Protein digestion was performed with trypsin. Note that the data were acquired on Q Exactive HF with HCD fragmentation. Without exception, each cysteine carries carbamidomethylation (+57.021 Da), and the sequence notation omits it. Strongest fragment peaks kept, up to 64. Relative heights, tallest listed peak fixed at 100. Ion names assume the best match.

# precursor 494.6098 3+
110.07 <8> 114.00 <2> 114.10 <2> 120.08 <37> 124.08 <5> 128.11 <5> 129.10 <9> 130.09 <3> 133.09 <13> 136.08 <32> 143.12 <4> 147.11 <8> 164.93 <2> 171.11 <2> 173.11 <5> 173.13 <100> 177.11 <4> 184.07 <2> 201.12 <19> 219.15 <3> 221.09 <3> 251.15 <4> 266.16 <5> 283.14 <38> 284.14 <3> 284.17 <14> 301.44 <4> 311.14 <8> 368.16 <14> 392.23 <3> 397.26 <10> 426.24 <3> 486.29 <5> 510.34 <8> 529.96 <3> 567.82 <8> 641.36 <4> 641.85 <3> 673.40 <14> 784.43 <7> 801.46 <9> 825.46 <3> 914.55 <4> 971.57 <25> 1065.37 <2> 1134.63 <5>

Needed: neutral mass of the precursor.
1480.808 Da, from (m/z − 1.00728) × 3.

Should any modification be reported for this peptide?
No, nothing to report.

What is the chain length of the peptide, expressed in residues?
12 residues long.

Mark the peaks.
110.07: immonium H | 120.08: immonium F | 129.10: y1-H2O | 130.09: y1-NH3 | 136.08: immonium Y | 143.12: internal GL-CO | 147.11: y1 | 171.11: internal GL | 173.13: a2 | 201.12: b2 | 221.09: internal YG | 251.15: internal LH | 266.16: y2-H2O | 283.14: internal FY-CO | 284.17: y2 | 311.14: internal FY | 368.16: internal FYG | 397.26: y3 | 486.29: y8²⁺ | 510.34: y4 | 567.82: y9²⁺ | 641.36: y10²⁺ | 673.40: y5 | 784.43: y6-NH3 | 801.46: y6 | 914.55: y7 | 971.57: y8 | 1134.63: y9

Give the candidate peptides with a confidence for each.
TVFYGLQYILHK (very high, 99%)

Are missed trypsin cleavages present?
Missed sites: 0.

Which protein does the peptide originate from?
Nicotinamide phosphoribosyltransferase (nampt1, E7F8T6), residues 58 to 69.

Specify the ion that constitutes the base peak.
mz=173.13; ion=a2; description=the first 2 residues (TV), charge 1+, minus CO

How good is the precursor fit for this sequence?
The computed m/z is 494.6099; the error is therefore -0.2 ppm.